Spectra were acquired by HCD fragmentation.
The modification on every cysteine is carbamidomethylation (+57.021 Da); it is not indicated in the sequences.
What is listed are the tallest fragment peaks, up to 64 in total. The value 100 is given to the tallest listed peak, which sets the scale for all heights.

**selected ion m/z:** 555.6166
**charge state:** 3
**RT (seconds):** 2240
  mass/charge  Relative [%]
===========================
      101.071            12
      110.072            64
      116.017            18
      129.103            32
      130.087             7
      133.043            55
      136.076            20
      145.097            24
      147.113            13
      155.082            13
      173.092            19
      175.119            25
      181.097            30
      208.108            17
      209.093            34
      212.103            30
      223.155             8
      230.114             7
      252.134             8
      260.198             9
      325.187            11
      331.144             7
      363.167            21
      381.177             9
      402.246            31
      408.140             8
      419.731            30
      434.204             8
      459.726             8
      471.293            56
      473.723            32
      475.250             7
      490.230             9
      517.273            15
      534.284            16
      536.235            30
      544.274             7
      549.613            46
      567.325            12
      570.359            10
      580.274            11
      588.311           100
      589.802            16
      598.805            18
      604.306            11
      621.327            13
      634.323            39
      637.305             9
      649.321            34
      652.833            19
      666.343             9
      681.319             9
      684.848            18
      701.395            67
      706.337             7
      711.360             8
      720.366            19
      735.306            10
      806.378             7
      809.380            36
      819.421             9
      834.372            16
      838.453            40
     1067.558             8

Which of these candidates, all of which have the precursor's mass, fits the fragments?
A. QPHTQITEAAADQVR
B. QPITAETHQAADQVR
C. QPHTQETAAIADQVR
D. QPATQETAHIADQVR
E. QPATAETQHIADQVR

E, which is QPATAETQHIADQVR.

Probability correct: 99%
Marked peaks: 101.07 -> a1 | 110.07 -> immonium H | 145.10 -> internal AT-CO | 155.08 -> internal AT-H2O | 173.09 -> internal AT | 175.12 -> y1 | 208.11 -> b2-H2O | 209.09 -> b2-NH3 | 212.10 -> internal TQ-H2O | 230.11 -> internal TQ | 381.18 -> b4-NH3 | 402.25 -> y3 | 419.73 -> y7++ | 473.72 -> b9-H2O++ | 475.25 -> y8-NH3++ | 517.27 -> y4 | 534.28 -> y9++ | 549.61 -> p-H2O+++ | 580.27 -> b6-H2O | 588.31 -> y5 | 589.80 -> y10-H2O++ | 598.81 -> y10++ | 634.32 -> y11++ | 681.32 -> b7-H2O | 684.85 -> y12++ | 701.40 -> y6 | 711.36 -> y13-H2O++ | 720.37 -> y13++ | 809.38 -> b8-H2O | 838.45 -> y7 | 1067.56 -> y9